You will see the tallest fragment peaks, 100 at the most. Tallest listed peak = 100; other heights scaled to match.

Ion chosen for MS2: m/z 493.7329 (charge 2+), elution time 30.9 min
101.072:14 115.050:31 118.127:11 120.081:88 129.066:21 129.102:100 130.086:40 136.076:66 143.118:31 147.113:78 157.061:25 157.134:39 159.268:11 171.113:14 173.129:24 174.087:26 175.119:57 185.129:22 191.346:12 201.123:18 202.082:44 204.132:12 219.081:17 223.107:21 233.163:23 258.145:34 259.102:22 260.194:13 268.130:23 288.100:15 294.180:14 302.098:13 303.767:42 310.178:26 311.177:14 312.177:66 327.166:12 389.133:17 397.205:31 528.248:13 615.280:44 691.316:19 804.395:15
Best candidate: NSGISMSYK - almost certain
Elemental formula: C41H67N11O15S
Calculated mass: 985.4539 Da
Precursor error: -2.7 ppm
Matched intensity: 41%
Precursor neutral mass: 985.451 Da
Assigned peaks: 129.10 [y1-H2O], 130.09 [y1-NH3], 136.08 [imm. Y], 147.11 [y1], 174.09 [a2], 202.08 [b2], 258.15 [int SGI], 259.10 [b3], 310.18 [y2], 397.21 [y3], 528.25 [y4], 615.28 [y5]

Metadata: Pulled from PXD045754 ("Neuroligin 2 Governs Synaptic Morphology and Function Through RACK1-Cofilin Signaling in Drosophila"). Sample species: Drosophila melanogaster. Conditions of this sample: extract: affinity pull-down. The protease here was trypsin. Which instrument and fragmentation? Q Exactive and HCD.